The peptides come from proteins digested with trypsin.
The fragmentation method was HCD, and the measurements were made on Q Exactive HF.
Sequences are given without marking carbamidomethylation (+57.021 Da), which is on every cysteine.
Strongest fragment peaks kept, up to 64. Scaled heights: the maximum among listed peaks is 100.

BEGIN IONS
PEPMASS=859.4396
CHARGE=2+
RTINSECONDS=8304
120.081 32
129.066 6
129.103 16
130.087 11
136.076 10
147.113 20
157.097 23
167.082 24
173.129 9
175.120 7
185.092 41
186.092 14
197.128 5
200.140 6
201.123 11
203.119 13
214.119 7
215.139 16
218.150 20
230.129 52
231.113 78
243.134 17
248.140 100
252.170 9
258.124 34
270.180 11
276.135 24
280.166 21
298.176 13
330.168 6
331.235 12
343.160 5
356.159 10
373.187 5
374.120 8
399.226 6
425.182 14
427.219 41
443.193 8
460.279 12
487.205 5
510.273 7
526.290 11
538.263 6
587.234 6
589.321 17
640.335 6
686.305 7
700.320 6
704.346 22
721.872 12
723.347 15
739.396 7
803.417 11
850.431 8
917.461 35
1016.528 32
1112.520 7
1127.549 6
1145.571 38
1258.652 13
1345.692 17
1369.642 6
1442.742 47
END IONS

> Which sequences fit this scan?
QFPSIEVNVDEELAK
Match probability: 99%

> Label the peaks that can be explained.
120.081 -> immonium F | 129.103 -> y1-H2O | 130.087 -> y1-NH3 | 147.113 -> y1 | 157.097 -> int PS-CO | 167.082 -> int PS-H2O | 185.092 -> int PS | 200.140 -> y2-H2O | 201.123 -> y2-NH3 | 214.119 -> int VN | 215.139 -> int IE-CO | 218.150 -> y2 | 243.134 -> int IE | 248.140 -> a2 | 258.124 -> b2-H2O | 276.135 -> b2 | 280.166 -> int PSI-H2O | 298.176 -> int PSI | 330.168 -> int SIE | 331.235 -> y3 | 343.160 -> int EVN | 356.159 -> b3-NH3 | 373.187 -> b3 | 374.120 -> int DEE | 427.219 -> int PSIE | 443.193 -> b4-NH3 | 460.279 -> y4 | 487.205 -> int DEEL | 526.290 -> int PSIEV | 589.321 -> y5 | 640.335 -> int PSIEVN | 704.346 -> y6 | 721.872 -> y13^2+ | 803.417 -> y7 | 850.431 -> p-H2O^2+ | 917.461 -> y8 | 1016.528 -> y9 | 1112.520 -> b10-NH3 | 1127.549 -> y10-H2O | 1145.571 -> y10 | 1258.652 -> y11 | 1345.692 -> y12 | 1369.642 -> b12-H2O | 1442.742 -> y13

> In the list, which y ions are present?
y1, y2, y3, y4, y5, y6, y7, y8, y9, y10, y11, y12 and y13.

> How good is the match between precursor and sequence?
Calculated m/z: 859.4358; error: +4.4 ppm.

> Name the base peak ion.
The ion observed at m/z 248.140 is a2. It represents the first 2 residues (QF), charge 1+, minus CO.

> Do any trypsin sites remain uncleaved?
Count: 0.